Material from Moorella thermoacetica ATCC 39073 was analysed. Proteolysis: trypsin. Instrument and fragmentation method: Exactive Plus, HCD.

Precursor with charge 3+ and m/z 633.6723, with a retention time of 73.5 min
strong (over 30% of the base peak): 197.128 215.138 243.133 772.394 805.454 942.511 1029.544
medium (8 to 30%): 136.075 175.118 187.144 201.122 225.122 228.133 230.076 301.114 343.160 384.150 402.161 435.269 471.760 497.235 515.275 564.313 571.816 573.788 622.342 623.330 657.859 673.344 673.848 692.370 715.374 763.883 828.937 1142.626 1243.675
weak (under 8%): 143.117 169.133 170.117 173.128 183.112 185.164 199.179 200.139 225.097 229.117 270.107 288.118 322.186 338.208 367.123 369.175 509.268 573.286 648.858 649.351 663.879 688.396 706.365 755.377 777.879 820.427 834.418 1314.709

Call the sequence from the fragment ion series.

Taking the precursor at m/z 633.6723 with its charge of 3+, we get a neutral mass of 1897.995 Da.

In the y series, reading runs from the C-terminus and begins at water plus a proton (19.018):
y1 175.118: +156.100 = R
y2 322.186: +147.068 = F
y3 435.269: +113.083 = L/I
y4 564.313: +129.044 = E
y5 692.370: +128.057 = Q
y6 805.454: +113.084 = L/I
y7 942.511: +137.057 = H
y8 1029.544: +87.033 = S
y9 1142.626: +113.082 = L/I
y10 1243.675: +101.049 = T
y11 1314.709: +71.034 = A
Spacing between the final y ion and MH+: 584.29 = unidentified residues

Putting the steps together: [gap 584.29]ATLSHLQELFR. This is not a full sequence. I and L are not distinguished.

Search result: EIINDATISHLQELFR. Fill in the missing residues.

584.29: EIIND, 584.281 by calculation
Whole peptide: calculated 1897.990 Da, measured 1897.995.

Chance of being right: 99%
Fragment matches: 173.128 int IS-CO, 175.118 y1, 183.112 int IS-H2O, 200.139 int IN-CO, 201.122 int IS, 215.138 a2, 225.097 int SH, 225.122 b2-H2O, 228.133 int IN, 230.076 int ND, 243.133 b2, 270.107 int DAT-H2O, 288.118 int DAT, 301.114 int NDA, 322.186 y2, 338.208 b3-H2O, 343.160 int IND, 402.161 int NDAT, 435.269 y3, 471.760 y7++, 515.275 y8++, 564.313 y4, 571.816 y9++, 622.342 y10++, 648.858 y11-H2O++, 649.351 y11-NH3++, 657.859 y11++, 692.370 y5, 706.365 y12-H2O++, 715.374 y12++, 763.883 y13-NH3++, 772.394 y13++, 805.454 y6, 820.427 y14-NH3++, 828.937 y14++, 942.511 y7, 1029.544 y8, 1142.626 y9, 1243.675 y10, 1314.709 y11